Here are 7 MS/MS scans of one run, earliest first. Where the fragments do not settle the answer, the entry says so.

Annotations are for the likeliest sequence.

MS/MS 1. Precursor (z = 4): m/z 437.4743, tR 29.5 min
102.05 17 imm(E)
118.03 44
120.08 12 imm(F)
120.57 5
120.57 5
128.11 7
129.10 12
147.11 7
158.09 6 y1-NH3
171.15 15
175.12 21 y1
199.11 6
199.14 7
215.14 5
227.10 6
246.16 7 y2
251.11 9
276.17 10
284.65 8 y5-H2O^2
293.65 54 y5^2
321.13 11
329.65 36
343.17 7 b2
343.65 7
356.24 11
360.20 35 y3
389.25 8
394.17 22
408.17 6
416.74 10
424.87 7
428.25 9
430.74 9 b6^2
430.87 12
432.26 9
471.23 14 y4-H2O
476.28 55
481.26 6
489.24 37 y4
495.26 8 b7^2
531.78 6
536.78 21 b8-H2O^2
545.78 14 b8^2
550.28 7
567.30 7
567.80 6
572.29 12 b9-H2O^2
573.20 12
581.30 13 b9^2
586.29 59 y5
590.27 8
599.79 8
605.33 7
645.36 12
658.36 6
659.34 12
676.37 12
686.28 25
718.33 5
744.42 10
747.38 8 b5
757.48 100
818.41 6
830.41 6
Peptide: [Carbamidomethyl]-REKFEIETAPENAR (prob. 0.25); REK[Carbamidomethyl]FEIETAPENAR (prob. 0.25); RE[Carbamidomethyl]KFEIETAPENAR (prob. 0.15); REKFE[Carbamidomethyl]IETAPENAR (prob. 0.10)
The peaks do not settle the modification site.
Neutral mass: 1745.868 Da

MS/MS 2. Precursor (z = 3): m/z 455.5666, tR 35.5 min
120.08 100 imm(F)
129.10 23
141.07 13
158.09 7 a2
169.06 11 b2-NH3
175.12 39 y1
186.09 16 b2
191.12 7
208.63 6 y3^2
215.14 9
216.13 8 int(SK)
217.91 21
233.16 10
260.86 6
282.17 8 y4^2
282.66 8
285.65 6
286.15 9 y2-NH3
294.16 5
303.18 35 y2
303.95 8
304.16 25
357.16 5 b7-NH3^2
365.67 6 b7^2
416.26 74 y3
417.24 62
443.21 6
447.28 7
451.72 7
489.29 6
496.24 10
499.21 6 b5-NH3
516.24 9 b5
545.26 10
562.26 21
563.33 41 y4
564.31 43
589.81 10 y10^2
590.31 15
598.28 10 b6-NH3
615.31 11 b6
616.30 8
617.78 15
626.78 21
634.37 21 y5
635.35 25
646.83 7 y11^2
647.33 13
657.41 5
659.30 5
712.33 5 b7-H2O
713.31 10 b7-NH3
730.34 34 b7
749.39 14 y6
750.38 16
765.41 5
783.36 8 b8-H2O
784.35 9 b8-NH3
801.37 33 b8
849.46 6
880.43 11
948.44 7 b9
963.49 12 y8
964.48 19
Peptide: ANSKDVDAFLQR at M+1 (prob. 0.50); ANSKDVDAFLQ[Deamidated]R (prob. 0.35)
The extra dalton could be deamidation or an isotope peak.
Neutral mass: 1363.678 Da (M+1 peak)

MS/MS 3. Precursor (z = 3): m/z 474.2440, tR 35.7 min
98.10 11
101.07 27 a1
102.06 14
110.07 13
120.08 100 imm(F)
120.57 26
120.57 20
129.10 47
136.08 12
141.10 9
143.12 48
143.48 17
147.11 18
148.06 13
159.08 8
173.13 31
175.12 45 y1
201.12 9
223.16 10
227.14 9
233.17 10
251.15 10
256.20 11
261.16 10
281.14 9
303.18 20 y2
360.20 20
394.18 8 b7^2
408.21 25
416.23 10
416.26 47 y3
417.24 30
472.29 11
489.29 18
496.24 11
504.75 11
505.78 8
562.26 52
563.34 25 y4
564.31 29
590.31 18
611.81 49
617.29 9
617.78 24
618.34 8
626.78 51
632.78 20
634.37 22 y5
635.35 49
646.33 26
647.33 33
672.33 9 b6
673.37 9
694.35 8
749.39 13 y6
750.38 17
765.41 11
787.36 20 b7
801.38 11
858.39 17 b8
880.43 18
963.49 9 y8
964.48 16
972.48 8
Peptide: [Carbamidomethyl]-ANSKDVDAFLQR (prob. 0.40); ANSK[Carbamidomethyl]DVDAFLQR (prob. 0.30)
The peaks do not settle the modification site.
Neutral mass: 1419.710 Da

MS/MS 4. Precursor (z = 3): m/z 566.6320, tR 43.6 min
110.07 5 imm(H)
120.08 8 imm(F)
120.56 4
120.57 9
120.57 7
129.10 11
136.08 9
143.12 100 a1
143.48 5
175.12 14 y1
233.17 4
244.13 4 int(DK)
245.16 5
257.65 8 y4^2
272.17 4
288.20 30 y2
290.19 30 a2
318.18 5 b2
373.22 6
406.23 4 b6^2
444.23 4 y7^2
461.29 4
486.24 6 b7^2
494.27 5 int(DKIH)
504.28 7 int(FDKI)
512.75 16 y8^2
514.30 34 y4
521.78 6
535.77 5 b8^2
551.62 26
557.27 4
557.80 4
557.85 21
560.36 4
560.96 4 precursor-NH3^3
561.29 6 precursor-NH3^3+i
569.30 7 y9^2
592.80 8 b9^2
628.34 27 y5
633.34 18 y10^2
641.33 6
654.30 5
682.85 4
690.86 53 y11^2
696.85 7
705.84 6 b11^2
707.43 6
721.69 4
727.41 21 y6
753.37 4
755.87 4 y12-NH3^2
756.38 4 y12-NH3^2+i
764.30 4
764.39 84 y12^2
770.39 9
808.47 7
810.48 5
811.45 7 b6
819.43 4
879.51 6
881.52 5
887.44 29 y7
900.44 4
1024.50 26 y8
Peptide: [Carbamidomethyl]-LFDKIHC[Carbamidomethyl]VNPEIR (prob. 0.75)
Neutral mass: 1696.874 Da

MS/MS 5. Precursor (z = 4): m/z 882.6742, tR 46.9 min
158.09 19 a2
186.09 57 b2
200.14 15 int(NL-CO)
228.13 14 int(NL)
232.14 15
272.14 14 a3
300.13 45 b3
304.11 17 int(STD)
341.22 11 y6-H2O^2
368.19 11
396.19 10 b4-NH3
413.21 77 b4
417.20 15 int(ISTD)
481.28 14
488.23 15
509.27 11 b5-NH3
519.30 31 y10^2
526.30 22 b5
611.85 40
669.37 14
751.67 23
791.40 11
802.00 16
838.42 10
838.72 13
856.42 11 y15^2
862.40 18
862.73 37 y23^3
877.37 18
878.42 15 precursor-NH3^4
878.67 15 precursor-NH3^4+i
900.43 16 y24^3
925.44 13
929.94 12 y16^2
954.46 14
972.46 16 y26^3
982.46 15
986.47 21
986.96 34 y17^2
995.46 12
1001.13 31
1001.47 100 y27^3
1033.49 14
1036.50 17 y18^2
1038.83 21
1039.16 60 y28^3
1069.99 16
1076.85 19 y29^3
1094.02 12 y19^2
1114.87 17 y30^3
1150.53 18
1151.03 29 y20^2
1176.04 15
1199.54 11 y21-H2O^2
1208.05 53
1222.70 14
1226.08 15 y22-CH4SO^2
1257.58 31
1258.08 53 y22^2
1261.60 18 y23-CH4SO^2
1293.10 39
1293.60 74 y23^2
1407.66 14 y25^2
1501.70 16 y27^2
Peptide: NANLISTDIAVDNDVNM[Oxidation]EEDDK[Carboxymethyl]PGPSRPATVR (prob. 0.35)
Neutral mass: 3526.668 Da

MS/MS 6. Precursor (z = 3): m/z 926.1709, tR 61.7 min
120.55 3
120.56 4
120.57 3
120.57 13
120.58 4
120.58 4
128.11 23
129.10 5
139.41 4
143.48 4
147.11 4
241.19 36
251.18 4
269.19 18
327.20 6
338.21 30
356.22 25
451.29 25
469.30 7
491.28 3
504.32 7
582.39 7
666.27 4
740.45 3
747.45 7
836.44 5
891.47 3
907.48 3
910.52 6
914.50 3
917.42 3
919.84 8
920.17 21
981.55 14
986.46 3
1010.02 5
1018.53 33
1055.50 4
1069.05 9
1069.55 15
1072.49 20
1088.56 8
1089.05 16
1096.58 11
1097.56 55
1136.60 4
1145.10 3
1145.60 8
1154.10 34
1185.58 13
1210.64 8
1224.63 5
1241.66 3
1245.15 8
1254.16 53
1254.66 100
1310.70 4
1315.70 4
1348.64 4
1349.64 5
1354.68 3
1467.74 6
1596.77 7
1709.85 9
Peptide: no reliable match
Neutral mass: 2775.491 Da

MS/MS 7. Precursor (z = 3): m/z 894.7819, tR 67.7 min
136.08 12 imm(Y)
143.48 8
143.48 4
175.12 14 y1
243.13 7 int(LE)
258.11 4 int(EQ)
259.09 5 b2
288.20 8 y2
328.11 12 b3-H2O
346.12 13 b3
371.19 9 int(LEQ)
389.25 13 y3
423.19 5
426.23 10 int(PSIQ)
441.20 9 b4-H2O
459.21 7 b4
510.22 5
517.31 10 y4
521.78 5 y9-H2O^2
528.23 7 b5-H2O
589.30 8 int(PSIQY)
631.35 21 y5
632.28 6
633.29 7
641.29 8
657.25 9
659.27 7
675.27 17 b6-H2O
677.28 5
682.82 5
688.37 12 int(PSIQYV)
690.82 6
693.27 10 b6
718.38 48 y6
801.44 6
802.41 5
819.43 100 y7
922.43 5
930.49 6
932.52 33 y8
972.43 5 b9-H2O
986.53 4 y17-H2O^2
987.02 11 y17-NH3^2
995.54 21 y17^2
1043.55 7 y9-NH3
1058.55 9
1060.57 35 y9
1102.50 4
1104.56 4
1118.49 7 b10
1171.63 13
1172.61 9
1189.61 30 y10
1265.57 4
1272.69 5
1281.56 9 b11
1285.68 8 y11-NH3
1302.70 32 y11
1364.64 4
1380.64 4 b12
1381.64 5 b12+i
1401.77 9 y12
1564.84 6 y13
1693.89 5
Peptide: [Acetyl]-TDSLSM[Oxidation]PSIQYVLEQLTSNQTLR (prob. 0.60)
Neutral mass: 2681.324 Da

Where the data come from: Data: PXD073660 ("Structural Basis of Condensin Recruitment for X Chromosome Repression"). The material is from Caenorhabditis elegans. Sample conditions: treatment: BS3 cross-linking; dose: 0.5 mM BS3; extract: in-gel trypsin digest of cross-linked bands. The peptides result from digestion with trypsin. The measurements were made on Orbitrap Ascend.